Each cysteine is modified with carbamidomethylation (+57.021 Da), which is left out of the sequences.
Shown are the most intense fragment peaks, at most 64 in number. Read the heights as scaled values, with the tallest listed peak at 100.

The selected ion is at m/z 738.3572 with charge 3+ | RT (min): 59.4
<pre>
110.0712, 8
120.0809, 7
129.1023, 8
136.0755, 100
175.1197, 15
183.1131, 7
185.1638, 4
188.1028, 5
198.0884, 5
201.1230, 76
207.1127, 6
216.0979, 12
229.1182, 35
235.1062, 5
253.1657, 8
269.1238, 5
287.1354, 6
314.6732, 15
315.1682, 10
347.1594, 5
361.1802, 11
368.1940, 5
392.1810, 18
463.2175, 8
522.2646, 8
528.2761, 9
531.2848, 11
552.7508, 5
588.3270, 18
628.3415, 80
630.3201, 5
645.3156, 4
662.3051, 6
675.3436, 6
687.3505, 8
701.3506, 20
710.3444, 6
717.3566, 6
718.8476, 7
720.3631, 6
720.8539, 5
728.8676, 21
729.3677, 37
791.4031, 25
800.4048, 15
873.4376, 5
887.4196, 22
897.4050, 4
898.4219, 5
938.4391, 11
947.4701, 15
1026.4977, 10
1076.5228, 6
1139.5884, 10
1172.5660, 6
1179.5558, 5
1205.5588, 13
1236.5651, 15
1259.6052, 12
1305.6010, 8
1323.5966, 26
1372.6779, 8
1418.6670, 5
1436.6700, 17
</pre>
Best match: DLYANTVLSGGTT[-18.0106]M[+15.9949]YPGIADR
Assignment confidence: 0.30
Competing matches: DLYANTVLSGGTT[-18.0106]M[+15.9949]YPGLADR 0.30; DLYANTVLSGGT[-18.0106]TM[+15.9949]YPGIADR 0.30
Precursor neutral mass: 2212.050 Da
Peak assignments for the leading candidate:
<pre>
110.0712, 8 (?)
120.0809, 7 (?)
129.1023, 8 (?)
136.0755, 100 (imm. Y)
175.1197, 15 (y1)
183.1131, 7 (?)
185.1638, 4 (?)
188.1028, 5 (int(NT-CO))
198.0884, 5 (int(NT-H2O))
201.1230, 76 (a2)
207.1127, 6 (int(YA-CO))
216.0979, 12 (int(NT))
229.1182, 35 (b2)
235.1062, 5 (int(YA))
253.1657, 8 (?)
269.1238, 5 (int(ANT-H2O))
287.1354, 6 (int(ANT))
314.6732, 15 (y6^2)
315.1682, 10 (int(NTV))
347.1594, 5 (?)
361.1802, 11 (y3)
368.1940, 5 (?)
392.1810, 18 (b3)
463.2175, 8 (b4)
522.2646, 8 (?)
528.2761, 9 (?)
531.2848, 11 (y5)
552.7508, 5 (?)
588.3270, 18 (?)
628.3415, 80 (y6)
630.3201, 5 (?)
645.3156, 4 (?)
662.3051, 6 (y13^2)
675.3436, 6 (?)
687.3505, 8 (?)
701.3506, 20 (?)
710.3444, 6 (?)
717.3566, 6 (?)
718.8476, 7 (y14^2)
720.3631, 6 (?)
720.8539, 5 (?)
728.8676, 21 (?)
729.3677, 37 (?)
791.4031, 25 (y7)
800.4048, 15 (?)
873.4376, 5 (b8-NH3)
887.4196, 22 (?)
897.4050, 4 (?)
898.4219, 5 (?)
938.4391, 11 (y8)
947.4701, 15 (?)
1026.4977, 10 (?)
1076.5228, 6 (?)
1139.5884, 10 (?)
1172.5660, 6 (y12-CH4SO)
1179.5558, 5 (y11)
1205.5588, 13 (?)
1236.5651, 15 (y12)
1259.6052, 12 (y13-CH4SO)
1305.6010, 8 (y13-H2O)
1323.5966, 26 (y13)
1372.6779, 8 (y14-CH4SO)
1418.6670, 5 (y14-H2O)
1436.6700, 17 (y14)
</pre>

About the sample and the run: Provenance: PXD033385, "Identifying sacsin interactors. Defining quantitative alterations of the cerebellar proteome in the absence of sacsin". Species listed for the study: Homo sapiens and Mus musculus. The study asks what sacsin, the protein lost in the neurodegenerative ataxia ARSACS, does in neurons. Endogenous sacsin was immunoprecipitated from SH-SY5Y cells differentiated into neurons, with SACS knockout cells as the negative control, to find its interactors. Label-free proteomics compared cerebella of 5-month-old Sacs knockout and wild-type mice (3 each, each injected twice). Sample details: strain: C57BL/6; material: cerebellum; genotype: wild type; extract: whole tissue lysate (8 M urea); method: Orbitrap Exploris 480. For digestion, trypsin was used. Dissociation method: HCD.